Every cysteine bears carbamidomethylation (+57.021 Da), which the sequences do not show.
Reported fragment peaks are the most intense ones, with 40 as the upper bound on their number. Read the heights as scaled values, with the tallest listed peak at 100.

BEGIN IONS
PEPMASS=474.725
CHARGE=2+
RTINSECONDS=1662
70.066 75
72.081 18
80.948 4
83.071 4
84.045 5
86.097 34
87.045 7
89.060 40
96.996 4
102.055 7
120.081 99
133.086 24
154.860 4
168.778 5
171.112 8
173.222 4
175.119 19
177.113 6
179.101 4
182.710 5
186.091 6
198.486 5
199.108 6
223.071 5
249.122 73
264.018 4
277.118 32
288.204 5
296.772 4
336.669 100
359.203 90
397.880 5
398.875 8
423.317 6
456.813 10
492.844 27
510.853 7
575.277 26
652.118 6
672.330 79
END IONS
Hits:
#1 FEPTDPSR (0.90)
Elemental formula: C41H61N11O15 | Backbone bonds with an ion: 4 of 7 | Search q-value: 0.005
Peak assignments:
175.12	y_1
359.20	y_3
575.28	y_5
672.33	y_6
336.67	y_6++
277.12	b_2
249.12	a_2
171.11	PT-CO internal
199.11	PT internal
70.07	P immonium
84.05	E-H2O immonium
102.06	E immonium
120.08	F immonium

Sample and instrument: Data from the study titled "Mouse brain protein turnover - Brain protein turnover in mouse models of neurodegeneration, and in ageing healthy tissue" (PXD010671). The sample was prepared from Mus musculus. Sample conditions: medium: heavy lysine (13C6-lysine) diet. Digestion enzyme: trypsin. Precursors were fragmented using HCD; instrument: Q Exactive.